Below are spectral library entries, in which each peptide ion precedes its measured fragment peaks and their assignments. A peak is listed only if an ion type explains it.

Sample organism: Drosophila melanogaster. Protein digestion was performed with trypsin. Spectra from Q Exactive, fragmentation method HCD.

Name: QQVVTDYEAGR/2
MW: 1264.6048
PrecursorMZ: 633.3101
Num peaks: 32
101.071 23 a1
102.055 11 imm E
129.066 24 internal AG
136.076 22 imm Y
158.092 10 y1-NH3
173.092 6 internal EA-CO
173.128 6 internal VT-CO
175.119 25 y1
183.113 8 internal VT-H2O
201.087 10 internal EA
201.123 15 internal VT
232.140 8 y2
239.114 60 b2-H2O
240.097 70 b2-NH3
257.124 31 b2
286.151 7 y3-NH3
303.177 31 y3
338.182 26 b3-H2O
339.165 50 b3-NH3
356.192 11 b3
432.221 10 y4
437.250 10 b4-H2O
438.237 5 b4-NH3
595.284 72 y5
624.305 39 p-H2O^2
653.325 9 b6-H2O
710.310 33 y6
811.357 100 y7
892.411 6 y8-H2O
910.426 76 y8
1009.494 62 y9
1120.516 5 y10-NH3
Confidence: 99%

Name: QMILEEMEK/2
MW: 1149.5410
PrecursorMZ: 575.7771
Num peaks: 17
101.071 27 a1
102.055 38 imm E
104.053 25 imm M
129.102 100 y1-H2O
130.086 56 y1-NH3
147.113 76 y1
232.111 18 a2
242.095 33 b2-H2O
258.144 24 y2-H2O
276.156 18 y2
407.196 22 y3
536.237 18 y4
566.769 24 p-H2O^2
665.279 36 y5
726.351 23 b6-H2O
778.365 48 y6
891.449 28 y7
Confidence: 99%

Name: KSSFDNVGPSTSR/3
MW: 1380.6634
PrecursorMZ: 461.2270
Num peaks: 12
120.081 100 imm F
143.082 16 b3-H2O^2
175.119 56 y1
199.108 15 b2-NH3
274.146 29 y5^2
363.200 16 y3
450.232 60 b4
547.284 89 y5
565.262 37 b5
604.305 84 y6
662.279 31 b6-NH3
679.305 43 b6
Confidence: 99%